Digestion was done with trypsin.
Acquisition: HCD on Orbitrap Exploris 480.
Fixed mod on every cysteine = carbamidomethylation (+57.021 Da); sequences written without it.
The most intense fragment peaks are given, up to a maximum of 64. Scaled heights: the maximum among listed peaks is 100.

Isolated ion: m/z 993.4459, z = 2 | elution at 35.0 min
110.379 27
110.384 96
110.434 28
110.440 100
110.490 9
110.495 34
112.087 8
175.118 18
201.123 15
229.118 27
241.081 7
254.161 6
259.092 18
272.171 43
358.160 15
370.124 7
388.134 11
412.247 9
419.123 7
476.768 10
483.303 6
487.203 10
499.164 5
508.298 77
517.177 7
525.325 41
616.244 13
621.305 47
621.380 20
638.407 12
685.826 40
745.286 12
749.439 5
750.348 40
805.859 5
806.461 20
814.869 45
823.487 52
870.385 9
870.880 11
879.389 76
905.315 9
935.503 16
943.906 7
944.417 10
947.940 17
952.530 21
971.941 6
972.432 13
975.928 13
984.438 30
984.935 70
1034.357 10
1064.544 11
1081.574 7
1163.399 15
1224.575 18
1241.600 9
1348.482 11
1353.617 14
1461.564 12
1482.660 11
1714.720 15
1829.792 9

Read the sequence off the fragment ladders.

The 2+ precursor ion, m/z 993.4459, has neutral mass 1984.877 Da.

Starting from water plus a proton (19.018), the y series reads from the C-terminus:
y1 175.118: +156.100 = R
y2 272.171: +97.053 = P
y4 525.325: +253.154 = possibly P + R
y5 638.407: +113.082 = L/I
y7 823.487: +185.080 = possibly A + N, or G + Q
y8 952.530: +129.043 = E
y9 1081.574: +129.044 = E
y10 1241.600: +160.026 = C(+57.02)
Delta (MH+ - last y): 744.28 = an open gap

b series | from N-terminus | start H+ (1.007):
b2 229.118: +228.111 = possibly D + L/I, or E + V, or M + P
b3 358.160: +129.042 = E
b4 487.203: +129.043 = E
b5 616.244: +129.041 = E
b6 745.286: +129.042 = E
b7 905.315: +160.029 = C(+57.02)
b8 1034.357: +129.042 = E
b9 1163.399: +129.042 = E
b11 1348.482: +185.083 = possibly A + N, or G + Q
b12 1461.564: +113.082 = L/I
b14 1714.720: +253.156 = possibly P + R
Difference between MH+ less water and the last b ion: 253.15 = possibly P + R

Putting the steps together: <228.111>EEEECEE<185.083>L<253.156>PR. This is not a full sequence. L is written for L/I.

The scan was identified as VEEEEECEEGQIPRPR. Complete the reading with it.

- VE: calculated 228.111, observed 228.111
- GQ: calculated 185.080, observed 185.083
- PR: calculated 253.154, observed 253.156
Calculated mass 1984.880 Da; observed 1984.877 Da.

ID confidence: 99%
Peak identities: 508.298 [y4-NH3+], 879.389 [y14++], 984.935 [prec-NH3++], 823.487 [y7+], 621.305 [y10++], 814.869 [y13++], 272.171 [y2+], 525.325 [y4+], 750.348 [y12++], 685.826 [y11++], 984.438 [prec-H2O++], 229.118 [b2+], 952.530 [y8+], 806.461 [y7-NH3+], 621.380 [y5-NH3+], 1224.575 [y10-NH3+], 175.118 [y1+], 259.092 [int EE], 935.503 [y8-NH3+], 201.123 [a2+], 358.160 [b3+], 1714.720 [b14+], 1163.399 [b9+], 1353.617 [y11-NH3+], 616.244 [b5+], 638.407 [y5+], 745.286 [b6+], 1461.564 [b12+], 1348.482 [b11+], 870.880 [y14-NH3++], 1064.544 [y9-NH3+], 388.134 [int EEE], 1482.660 [y12-NH3+], 476.768 [y8++], 487.203 [b4+], 1034.357 [b8+], 905.315 [b7+], 1241.600 [y10+], 870.385 [y14-H2O++], 112.087 [R-NH3 immonium], 370.124 [int EEE-H2O], 241.081 [int EE-H2O], 943.906 [y15++], 1081.574 [y9+], 517.177 [int EEEE], 419.123 [int EEC], 254.161 [y2-H2O+], 749.439 [y6-NH3+], 805.859 [y13-H2O++]